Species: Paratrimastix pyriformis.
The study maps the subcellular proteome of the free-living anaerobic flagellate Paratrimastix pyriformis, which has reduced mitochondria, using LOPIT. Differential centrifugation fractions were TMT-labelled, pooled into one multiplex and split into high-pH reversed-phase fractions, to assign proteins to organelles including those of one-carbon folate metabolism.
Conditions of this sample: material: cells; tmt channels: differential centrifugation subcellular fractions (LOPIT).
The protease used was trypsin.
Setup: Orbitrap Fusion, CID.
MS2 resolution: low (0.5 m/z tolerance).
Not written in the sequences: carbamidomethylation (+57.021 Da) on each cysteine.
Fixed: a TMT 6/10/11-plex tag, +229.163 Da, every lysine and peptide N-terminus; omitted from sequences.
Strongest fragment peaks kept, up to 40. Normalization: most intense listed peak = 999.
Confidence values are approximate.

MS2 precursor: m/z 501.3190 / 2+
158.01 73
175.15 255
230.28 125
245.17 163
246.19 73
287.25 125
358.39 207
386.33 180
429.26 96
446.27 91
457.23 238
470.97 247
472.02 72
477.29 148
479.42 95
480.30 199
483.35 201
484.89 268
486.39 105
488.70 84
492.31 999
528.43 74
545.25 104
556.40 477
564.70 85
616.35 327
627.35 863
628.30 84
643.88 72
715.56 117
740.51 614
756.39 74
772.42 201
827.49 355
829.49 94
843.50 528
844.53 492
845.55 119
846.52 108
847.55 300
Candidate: GVAVALSR
Estimated confidence: high, 99%
Mods: only the fixed ones
Formula: C41[13C]4H81N12[15N]O12
Theoretical neutral mass: 1000.6232 Da
Precursor error: +0.2 ppm
Explained intensity: 59%
Cleavages seen: 7 of 7
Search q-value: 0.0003
Protein match: Uncharacterized protein (PAPYR_3552, A0ABQ8ULW4)
Residues: 552-559
Neutral mass: 1000.623 Da
Order taken from the database: none
Explained peaks: 158.01 is y1-NH3, 175.15 is y1, 245.17 is y2-NH3, 287.25 is b1, 358.39 is y7++ or a2, 386.33 is b2, 429.26 is a3 or y4-NH3, 446.27 is y4, 457.23 is b3, 492.31 is precursor-H2O++, 545.25 is y5, 556.40 is b4, 616.35 is y6, 627.35 is b5, 628.30 is b5 isotope, 715.56 is y7, 740.51 is b6, 827.49 is b7